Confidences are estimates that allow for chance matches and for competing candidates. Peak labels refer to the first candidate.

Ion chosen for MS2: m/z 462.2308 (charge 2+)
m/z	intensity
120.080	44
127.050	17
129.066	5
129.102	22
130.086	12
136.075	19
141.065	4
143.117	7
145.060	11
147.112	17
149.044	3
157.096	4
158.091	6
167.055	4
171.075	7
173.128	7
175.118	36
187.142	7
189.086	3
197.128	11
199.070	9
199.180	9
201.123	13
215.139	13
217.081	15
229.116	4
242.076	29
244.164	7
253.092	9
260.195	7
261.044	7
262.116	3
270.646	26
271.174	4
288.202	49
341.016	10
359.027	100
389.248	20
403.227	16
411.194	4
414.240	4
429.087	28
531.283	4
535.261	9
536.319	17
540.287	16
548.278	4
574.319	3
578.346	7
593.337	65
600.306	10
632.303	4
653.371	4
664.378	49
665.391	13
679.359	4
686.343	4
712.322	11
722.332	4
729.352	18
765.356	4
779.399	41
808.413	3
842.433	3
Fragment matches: 593.34 [y5], 288.20 [y2], 664.38 [y6], 120.08 [imm(F)], 779.40 [y7], 175.12 [y1], 242.08 [b2-H2O], 389.25 [y3], 536.32 [y4], 145.06 [b1], 158.09 [y1-NH3], 271.17 [y2-NH3]
Best candidate: (carb)-TDAGFTLR, probability 0.99
Modifications: carbamylation on the N-terminus; Elemental formula: C39H62N12O14; Matched intensity: 40%; Backbone bonds with an ion: 7 of 7; Protein match: Vinculin (VCL, P18206); Protein's organism: Homo sapiens; Residues whose order the peaks leave open: none

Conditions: organism=Homo sapiens. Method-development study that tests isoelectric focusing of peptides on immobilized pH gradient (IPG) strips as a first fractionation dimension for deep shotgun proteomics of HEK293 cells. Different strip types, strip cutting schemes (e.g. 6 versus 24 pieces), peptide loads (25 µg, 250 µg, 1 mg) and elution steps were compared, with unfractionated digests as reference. Sample details: run type: fraction series; strain: HEK293; material: cells; dose: 1 mg peptide; fraction: 01. The peptides come from proteins digested with trypsin. MS2 fragmentation method: HCD.